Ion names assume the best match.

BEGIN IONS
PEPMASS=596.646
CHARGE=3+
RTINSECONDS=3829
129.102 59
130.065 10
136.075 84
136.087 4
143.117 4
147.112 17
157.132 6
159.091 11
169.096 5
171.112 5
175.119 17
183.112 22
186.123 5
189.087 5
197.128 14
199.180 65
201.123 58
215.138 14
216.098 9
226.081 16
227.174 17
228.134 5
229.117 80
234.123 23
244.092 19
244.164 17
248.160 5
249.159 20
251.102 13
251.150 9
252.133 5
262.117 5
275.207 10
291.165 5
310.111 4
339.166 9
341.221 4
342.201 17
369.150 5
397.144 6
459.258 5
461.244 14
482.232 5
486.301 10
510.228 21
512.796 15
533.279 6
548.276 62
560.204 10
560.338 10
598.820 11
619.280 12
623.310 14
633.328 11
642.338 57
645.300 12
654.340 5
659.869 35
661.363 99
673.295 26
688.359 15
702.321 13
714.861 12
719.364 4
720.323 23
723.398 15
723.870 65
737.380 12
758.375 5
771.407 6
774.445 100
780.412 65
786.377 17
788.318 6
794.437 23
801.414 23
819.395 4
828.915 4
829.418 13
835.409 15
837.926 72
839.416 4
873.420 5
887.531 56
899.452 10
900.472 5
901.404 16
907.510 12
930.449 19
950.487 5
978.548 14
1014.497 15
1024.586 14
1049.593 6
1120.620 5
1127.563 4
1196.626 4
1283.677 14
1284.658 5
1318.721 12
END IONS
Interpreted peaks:
immonium Y: 136.075
y1: 175.119
internal ST: 189.087
internal LI-CO: 199.180
a2: 201.123
internal TN: 216.098
internal LI: 227.174
b2: 229.117
internal YS: 251.102
internal HL: 251.150
internal GDH: 310.111
b3: 342.201
internal SGDH: 397.144
y4: 461.244
y9^2: 512.796
y5: 548.276
y11^2: 598.820
y12-H2O^2: 633.328
y12^2: 642.338
y6: 661.363
b13^2: 714.861
y13^2: 723.870
y14-H2O^2: 771.407
y7: 774.445
y14^2: 780.412
y15-H2O^2: 828.915
y15-NH3^2: 829.418
y15^2: 837.926
y8: 887.531
b8: 901.404
b9: 1014.497
y9: 1024.586
b10: 1127.563
y11: 1196.626
y12: 1283.677
Best candidate: IDLYSGDHLIISTNAR
P(correct): 99%
Other candidates: none
Molecular formula: C78H126N22O26
Calculated monoisotopic mass: 1786.9214 Da
Intensity explained: 59%
Backbone bonds with an ion: 13 of 15
Protein's organism: Nasonia vitripennis

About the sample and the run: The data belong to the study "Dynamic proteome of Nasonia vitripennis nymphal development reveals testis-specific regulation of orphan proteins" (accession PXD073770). Source species: Nasonia vitripennis. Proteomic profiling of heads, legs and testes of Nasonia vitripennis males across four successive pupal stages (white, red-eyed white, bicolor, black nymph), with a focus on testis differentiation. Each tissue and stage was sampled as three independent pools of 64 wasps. Protein cleavage by trypsin. For these measurements the instrument was Q Exactive HF.